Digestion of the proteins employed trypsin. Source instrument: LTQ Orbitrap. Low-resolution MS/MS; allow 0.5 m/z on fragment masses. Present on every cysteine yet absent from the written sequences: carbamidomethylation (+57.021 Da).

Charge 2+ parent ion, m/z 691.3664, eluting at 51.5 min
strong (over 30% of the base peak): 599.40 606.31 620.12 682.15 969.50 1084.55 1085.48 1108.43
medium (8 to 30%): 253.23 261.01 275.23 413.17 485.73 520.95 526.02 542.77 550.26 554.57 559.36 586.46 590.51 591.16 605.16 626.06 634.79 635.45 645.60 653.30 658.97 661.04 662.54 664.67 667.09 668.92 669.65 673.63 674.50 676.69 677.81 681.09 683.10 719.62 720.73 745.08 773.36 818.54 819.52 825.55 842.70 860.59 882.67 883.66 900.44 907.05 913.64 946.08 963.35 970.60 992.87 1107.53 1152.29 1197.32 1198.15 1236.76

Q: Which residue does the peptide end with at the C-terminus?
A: Residue: lysine (K).

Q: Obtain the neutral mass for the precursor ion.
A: 1380.718 Da, i.e. (m/z − 1.00728) × 2.

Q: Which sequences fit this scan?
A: LALDSYISEDKK
Conf.: near certain, 99%
Alternative assignments: none

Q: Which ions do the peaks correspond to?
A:
y2+: 275.23
b4+: 413.17
y9++: 542.77
y10++: 599.40
y5+: 606.31
parent-H2O++: 682.15
y8+: 969.50
y8+ 13C: 970.60
y9+: 1084.55
y9+ 13C: 1085.48
b10+: 1107.53

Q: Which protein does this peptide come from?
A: ATP-dependent helicase FUN30 (FUN30, P31380), residues 1091 to 1102.

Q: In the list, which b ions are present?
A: b4 and b10.